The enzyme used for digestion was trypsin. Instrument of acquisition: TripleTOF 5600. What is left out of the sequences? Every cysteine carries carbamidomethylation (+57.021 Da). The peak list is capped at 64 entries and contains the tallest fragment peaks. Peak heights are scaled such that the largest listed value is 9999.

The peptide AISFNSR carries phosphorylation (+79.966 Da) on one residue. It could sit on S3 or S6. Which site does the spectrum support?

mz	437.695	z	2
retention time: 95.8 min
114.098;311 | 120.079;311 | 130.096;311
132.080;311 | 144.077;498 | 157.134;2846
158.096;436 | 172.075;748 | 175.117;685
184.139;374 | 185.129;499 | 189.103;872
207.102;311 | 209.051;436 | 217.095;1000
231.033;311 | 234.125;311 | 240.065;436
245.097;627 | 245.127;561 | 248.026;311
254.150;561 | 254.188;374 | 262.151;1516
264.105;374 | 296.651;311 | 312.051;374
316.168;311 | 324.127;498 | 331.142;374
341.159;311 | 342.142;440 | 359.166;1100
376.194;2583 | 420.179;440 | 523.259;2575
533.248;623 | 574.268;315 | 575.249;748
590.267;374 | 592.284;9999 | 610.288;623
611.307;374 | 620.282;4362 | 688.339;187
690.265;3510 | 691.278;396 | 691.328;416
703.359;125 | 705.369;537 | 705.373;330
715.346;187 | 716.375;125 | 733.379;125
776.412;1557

The modification is located at S3, i.e. AIS[Phospho]FNSR. The ions y2 at 262.151, y3 at 376.194 and y4 at 523.259 fit S3 and not S6.

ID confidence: secure
Peak labels: 120.079: Imm-F | 157.134: a2 | 175.117: y1 | 185.129: b2 | 245.127: y2-NH3 | 254.150: b3-H3PO4 | 262.151: y2 | 296.651: y5-H3PO4^2 | 324.127: a3 | 359.166: y3-NH3 | 376.194: y3 | 523.259: y4 | 592.284: y5-H3PO4 | 690.265: y5 | 705.369: y6-H3PO4